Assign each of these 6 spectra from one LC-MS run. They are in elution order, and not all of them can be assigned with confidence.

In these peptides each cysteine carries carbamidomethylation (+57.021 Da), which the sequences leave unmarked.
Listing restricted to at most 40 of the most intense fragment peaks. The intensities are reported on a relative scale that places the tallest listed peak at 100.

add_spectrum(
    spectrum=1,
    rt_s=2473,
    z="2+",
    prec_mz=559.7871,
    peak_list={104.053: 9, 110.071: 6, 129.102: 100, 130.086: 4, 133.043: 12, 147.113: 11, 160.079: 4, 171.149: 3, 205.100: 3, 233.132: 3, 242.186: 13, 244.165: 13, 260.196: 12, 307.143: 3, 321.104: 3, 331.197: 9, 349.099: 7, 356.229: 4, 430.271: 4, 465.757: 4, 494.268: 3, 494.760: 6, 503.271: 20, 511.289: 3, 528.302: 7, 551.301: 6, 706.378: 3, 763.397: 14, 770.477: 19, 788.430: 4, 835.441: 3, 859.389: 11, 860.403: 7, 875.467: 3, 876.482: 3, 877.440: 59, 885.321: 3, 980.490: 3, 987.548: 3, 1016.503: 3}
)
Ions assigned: y1 147.113 | y2 260.196 | y7 770.477 | y8^2+ 465.757 | y9^2+ 494.268 | b3 349.099 | y1-18 129.102 | y1-17 130.086 | a3 321.104 | int(PIKGD) 511.289 | imm(M) 104.053 | imm(C(cam)) 133.043
Best candidate: MGCPIKGDLK [99%]
Likely interfering peptide: LKNGFEVSPK/2 at m/z 559.81, with b2 242.186 | y2 244.165 | y3 331.197 | b3 356.229 | y6 706.378 | y7 763.397 | b7 788.430 | b8 875.467 | y8 877.440

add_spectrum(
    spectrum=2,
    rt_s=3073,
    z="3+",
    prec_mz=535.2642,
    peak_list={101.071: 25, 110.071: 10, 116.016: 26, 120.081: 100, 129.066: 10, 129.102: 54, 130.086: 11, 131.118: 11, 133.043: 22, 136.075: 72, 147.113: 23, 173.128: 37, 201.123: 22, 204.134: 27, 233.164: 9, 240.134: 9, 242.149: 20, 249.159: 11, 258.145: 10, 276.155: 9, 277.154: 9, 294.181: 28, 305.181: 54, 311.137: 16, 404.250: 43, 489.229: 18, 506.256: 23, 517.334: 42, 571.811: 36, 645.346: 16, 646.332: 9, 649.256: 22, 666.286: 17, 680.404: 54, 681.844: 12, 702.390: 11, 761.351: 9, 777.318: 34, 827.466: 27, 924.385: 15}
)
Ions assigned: y1 147.113 | y2 204.134 | y3 305.181 | y4 404.250 | y5 517.334 | y7 827.466 | b2 258.145 | b5 489.229 | b6 649.256 | b7 777.318 | b8 924.385 | y1-18 129.102 | y1-17 130.086 | b2-18 240.134 | int(VT-28) 173.128 | int(VT) 201.123 | int(YI-28) 249.159 | int(YI) 277.154 | int(FY) 311.137 | imm(Q) 101.071 | imm(F) 120.081 | imm(C(cam)) 133.043 | imm(Y) 136.075
Best candidate: KESSGCQFYIVTGK [99%]

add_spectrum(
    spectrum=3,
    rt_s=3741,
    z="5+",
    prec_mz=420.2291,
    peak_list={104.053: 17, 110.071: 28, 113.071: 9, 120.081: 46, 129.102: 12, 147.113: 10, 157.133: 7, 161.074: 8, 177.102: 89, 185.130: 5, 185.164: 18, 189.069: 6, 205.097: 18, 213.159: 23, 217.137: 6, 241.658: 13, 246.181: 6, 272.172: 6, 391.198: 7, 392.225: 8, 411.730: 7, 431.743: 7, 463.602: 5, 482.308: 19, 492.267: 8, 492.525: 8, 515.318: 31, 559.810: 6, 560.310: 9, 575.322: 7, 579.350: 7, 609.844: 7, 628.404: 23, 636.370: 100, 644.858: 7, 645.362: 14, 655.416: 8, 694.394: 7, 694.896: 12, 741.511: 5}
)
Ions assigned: y2 272.172 | y4 482.308 | y4^2+ 241.658 | y14^3+ 575.322 | a2 217.137 | imm(M) 104.053 | imm(H) 110.071
Best candidate: MLEHTRPNLCILHPLPR [60%]; anything else [40%]

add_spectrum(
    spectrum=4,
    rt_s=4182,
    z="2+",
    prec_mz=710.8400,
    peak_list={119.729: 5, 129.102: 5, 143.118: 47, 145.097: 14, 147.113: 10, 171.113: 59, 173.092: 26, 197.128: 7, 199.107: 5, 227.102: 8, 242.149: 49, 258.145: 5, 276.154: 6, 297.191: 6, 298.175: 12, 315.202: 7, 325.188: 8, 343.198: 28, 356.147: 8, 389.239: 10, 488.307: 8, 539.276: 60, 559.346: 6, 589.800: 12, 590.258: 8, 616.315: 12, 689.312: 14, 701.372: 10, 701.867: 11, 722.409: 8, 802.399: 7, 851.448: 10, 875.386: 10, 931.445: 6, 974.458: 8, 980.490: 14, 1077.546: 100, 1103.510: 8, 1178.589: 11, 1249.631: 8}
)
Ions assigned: y1 147.113 | y7 875.386 | y8 974.458 | y9 1103.510 | y1-18 129.102 | y6-17^2+ 356.147
Best candidate: GFIEVFDEEAHK [85%]; anything else [15%]
Likely interfering peptide: GLATPEEYAVLEK/2 at m/z 710.37, with b2 171.113 | b3 242.149 | y2 276.154 | b4 343.198 | y3 389.239 | y4 488.307 | y5 559.346 | y6 722.409 | y7 851.448 | y8 980.490 | y9 1077.546 | y10 1178.589 | y11 1249.631

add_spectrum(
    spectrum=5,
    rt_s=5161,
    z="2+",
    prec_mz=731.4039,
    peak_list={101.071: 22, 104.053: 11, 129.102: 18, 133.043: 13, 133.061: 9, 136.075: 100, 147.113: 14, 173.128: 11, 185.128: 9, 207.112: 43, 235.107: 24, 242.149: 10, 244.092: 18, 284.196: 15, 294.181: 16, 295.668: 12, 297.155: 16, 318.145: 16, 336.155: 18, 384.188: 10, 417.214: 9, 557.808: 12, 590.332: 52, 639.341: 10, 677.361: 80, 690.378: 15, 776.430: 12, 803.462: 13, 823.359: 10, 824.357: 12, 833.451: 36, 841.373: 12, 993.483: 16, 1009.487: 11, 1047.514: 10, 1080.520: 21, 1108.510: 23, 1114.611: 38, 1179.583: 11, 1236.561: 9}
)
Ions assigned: y6 690.378 | y7 803.462 | y10 1114.611 | y10^2+ 557.808 | y11^2+ 639.341 | b2 185.128 | imm(Y) 136.075
Best candidate: LAYPDVIVLSSER [90%]
Likely interfering peptide: AYTVENYLQDCGVSPAQFK/3 at m/z 730.68, with y1 147.113 | b2 235.107 | y2 294.181 | b3 336.155 | y5 590.332 | y6 677.361 | y7 776.430 | y8 833.451 | b7 841.373 | y9 993.483 | y10 1108.510 | y11 1236.561

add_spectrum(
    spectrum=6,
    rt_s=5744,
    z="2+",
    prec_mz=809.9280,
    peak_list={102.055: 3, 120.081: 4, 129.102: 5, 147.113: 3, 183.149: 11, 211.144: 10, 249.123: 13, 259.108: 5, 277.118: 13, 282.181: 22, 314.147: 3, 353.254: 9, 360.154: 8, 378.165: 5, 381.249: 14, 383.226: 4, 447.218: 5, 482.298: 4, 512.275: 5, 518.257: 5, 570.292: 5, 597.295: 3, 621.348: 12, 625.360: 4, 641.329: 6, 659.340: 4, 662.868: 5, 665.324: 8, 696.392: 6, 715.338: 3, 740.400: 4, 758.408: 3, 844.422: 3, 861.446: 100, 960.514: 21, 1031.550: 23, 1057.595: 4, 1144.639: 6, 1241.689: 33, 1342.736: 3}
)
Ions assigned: y1 147.113 | y4 447.218 | y5 518.257 | y6 665.324 | y8 861.446 | y9 960.514 | y10 1031.550 | y11 1144.639 | y12 1241.689 | y12^2+ 621.348 | y13 1342.736 | b2 277.118 | b3 378.165 | b6 659.340 | b7 758.408 | y1-18 129.102 | y8-17 844.422 | y13-18^2+ 662.868 | b2-18 259.108 | b3-18 360.154 | b5-18 570.292 | b6-18 641.329 | b7-18 740.400 | a1 102.055 | a2 249.123 | int(PL-28) 183.149 | int(PL) 211.144 | int(PLA) 282.181 | int(PLAV) 381.249 | int(TPLA) 383.226 | imm(F) 120.081
Best candidate: EFTPLAVPVFAGNEK [99%]

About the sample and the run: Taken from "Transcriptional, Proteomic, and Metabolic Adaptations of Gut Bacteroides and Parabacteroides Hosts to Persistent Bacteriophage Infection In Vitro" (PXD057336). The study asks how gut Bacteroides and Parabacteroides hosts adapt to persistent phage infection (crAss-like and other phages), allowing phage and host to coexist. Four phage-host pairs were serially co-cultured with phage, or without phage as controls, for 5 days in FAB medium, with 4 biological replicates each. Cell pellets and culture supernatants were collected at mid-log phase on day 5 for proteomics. Digestion was done with trypsin. Which instrument and fragmentation? Orbitrap Exploris 480 and HCD.